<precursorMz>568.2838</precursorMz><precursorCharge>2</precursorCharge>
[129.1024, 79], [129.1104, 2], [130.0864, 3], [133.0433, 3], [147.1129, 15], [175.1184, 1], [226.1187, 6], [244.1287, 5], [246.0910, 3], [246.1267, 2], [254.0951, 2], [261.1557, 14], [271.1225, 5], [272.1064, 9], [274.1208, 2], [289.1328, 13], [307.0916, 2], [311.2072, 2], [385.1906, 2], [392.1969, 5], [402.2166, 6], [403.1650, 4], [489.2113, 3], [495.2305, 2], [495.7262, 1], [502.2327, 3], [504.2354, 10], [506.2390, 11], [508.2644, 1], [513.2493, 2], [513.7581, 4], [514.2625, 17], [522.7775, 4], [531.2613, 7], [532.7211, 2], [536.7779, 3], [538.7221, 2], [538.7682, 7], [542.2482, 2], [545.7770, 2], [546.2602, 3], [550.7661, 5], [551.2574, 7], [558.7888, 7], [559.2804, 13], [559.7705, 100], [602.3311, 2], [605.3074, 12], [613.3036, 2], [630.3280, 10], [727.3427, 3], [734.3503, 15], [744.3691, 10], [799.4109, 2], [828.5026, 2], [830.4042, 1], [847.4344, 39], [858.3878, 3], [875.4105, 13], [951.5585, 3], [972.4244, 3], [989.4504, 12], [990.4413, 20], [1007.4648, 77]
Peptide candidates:
* KC[Carbamidomethyl]LEVNMNK	0.99
Mods: carbamidomethylation on C2; Calculated monoisotopic mass: 1134.5526 Da; Mass error: +0.4 ppm; Cleavages seen: 8 of 8; Measured neutral mass: 1134.553 Da
Annotation:
ion	m/z
prec-NH3++	559.7705
y(1)-H2O+	129.1024
y(8)+	1007.4648
y(7)+	847.4344
y(8)-NH3+	990.4413
y(6)+	734.3503
y(1)+	147.1129
y(2)+	261.1557
prec-H2O++	559.2804
b(7)+	875.4105
b(2)+	289.1328
b(8)+	989.4504
y(5)+	605.3074
y(4)+	506.2390
y(8)++	504.2354
b(5)+	630.3280
b(6)+	744.3691
b(2)-NH3+	272.1064
b(4)+	531.2613
b(3)+	402.2166
y(2)-NH3+	244.1287
b(2)-H2O+	271.1225
y(3)+	392.1969
C[Carbamidomethyl]LE internal	403.1650
y(1)-NH3+	130.0864
b(8)-NH3+	972.4244
b(6)-NH3+	727.3427
y(4)-NH3+	489.2113
C[Carbamidomethyl]LEV internal	502.2327
b(7)-NH3+	858.3878
imm(C(cam))	133.0433
NM internal	246.0910
b(3)-NH3+	385.1906
C[Carbamidomethyl]L internal	274.1208
b(4)-H2O+	513.2493
b(5)-NH3+	613.3036
a(5)+	602.3311
b(8)++	495.2305
C[Carbamidomethyl]L-CO internal	246.1267
y(7)-NH3+	830.4042
y(8)-NH3++	495.7262

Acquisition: Conditions of this sample: run type: standard. MS/MS fragmentation: HCD. The peptides are synthetic standards.